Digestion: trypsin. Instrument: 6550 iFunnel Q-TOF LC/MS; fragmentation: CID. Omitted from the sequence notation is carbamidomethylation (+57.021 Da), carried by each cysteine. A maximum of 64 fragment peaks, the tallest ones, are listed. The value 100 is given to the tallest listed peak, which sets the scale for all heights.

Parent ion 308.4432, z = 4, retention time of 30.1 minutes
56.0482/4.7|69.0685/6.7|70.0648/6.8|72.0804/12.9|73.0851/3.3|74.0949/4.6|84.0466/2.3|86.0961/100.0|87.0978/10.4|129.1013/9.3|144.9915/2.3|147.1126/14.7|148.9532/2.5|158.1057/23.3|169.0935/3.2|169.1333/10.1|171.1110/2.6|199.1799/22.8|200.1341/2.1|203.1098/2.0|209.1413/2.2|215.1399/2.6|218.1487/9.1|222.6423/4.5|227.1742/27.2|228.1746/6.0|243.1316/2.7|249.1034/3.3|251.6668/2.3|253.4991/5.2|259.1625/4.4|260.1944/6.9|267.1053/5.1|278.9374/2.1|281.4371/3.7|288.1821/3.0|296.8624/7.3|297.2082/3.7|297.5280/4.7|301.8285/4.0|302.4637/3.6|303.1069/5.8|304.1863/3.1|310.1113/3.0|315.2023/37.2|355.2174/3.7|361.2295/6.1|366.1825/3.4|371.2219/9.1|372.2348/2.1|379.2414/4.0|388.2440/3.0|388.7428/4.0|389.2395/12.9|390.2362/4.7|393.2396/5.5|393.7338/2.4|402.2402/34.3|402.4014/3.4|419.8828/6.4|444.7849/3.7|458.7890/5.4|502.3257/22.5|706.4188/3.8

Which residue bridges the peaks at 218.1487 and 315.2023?
The match is proline (P): gap 97.0536, residue mass 97.0528.

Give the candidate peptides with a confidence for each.
1. EHVIKPVIPAK | 95%

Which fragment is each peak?
86.10 [Imm-L/I], 315.20 [y3], 402.24 [b7++], 158.11 [y3++], 147.11 [y1], 72.08 [Imm-V], 87.10 [Imm-L/I isotope], 129.10 [y1-H2O], 218.15 [y2], 70.06 [Imm-P], 393.24 [b7-H2O++], 458.79 [b8++], 267.11 [b2], 366.18 [b3], 304.19 [b5++], 393.73 [b7-NH3++]

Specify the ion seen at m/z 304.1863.
The ion observed at m/z 304.1863 is b5++. It represents the first 5 residues (EHVIK), charge 2+.

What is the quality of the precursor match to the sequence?
The error is -4.8 ppm relative to the theoretical m/z of 308.4447.